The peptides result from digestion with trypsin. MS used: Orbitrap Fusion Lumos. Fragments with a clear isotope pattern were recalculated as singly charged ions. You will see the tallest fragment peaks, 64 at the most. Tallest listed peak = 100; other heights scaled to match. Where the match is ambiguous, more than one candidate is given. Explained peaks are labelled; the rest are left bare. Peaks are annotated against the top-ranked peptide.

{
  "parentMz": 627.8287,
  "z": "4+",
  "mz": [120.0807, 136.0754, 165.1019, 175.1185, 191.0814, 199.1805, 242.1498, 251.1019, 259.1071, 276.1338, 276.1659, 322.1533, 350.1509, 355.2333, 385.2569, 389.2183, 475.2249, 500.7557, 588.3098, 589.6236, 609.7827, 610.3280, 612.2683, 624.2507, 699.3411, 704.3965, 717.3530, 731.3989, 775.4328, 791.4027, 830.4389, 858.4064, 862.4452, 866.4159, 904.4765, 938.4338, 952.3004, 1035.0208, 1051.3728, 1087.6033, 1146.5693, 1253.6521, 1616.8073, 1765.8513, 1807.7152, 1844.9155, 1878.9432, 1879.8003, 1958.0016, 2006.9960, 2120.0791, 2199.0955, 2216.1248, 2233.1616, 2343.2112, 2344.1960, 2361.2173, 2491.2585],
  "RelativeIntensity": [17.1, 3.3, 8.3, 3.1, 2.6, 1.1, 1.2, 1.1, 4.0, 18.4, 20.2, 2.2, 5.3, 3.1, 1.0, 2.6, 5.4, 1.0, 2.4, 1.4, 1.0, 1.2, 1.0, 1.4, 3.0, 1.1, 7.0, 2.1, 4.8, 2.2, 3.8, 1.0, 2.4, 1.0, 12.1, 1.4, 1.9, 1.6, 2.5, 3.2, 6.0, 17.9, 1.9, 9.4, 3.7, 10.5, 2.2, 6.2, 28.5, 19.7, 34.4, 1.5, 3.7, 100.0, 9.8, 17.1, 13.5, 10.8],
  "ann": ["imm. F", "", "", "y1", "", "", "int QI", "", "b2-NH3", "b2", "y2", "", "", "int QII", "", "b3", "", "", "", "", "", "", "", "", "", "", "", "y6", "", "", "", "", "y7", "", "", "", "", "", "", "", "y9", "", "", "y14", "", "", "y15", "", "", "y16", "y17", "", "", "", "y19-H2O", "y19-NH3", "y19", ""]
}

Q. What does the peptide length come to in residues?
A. Residues: 20.

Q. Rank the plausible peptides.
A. {"FQIIQLPNRHDFHMNILDTR": "almost certain, 99%"}

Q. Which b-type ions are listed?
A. b2 and b3.

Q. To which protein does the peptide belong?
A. Programmed cell death protein 1 (Pdcd1, Q02242), residues 95 to 114.

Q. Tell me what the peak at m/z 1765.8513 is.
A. The signal at m/z 1765.8513 corresponds to y14, namely the last 14 residues (PNRHDFHMNILDTR), charge 1+.